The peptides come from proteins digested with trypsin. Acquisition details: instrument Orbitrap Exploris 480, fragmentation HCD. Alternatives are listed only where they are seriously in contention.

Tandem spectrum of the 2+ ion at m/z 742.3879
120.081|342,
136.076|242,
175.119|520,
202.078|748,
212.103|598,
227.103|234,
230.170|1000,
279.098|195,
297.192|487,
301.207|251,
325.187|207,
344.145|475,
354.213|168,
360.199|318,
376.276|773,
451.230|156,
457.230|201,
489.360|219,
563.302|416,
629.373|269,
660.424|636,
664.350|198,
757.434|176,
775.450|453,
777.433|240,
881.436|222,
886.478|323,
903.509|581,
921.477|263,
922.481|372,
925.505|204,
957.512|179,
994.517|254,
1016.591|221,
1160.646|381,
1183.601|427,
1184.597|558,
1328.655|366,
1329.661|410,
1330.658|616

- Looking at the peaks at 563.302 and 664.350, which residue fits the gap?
  For a gap of 101.048, the match is threonine (T), with residue mass 101.048.

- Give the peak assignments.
  120.08 immonium F, 175.12 y1, 230.17 intact tag, 301.21 b1, 360.20 y3, 563.30 b3, 664.35 b4, 777.43 b5, 921.48 y8

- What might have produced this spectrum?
  (+229.16)-AFDTIFAEGQR
Confidence: high, 99%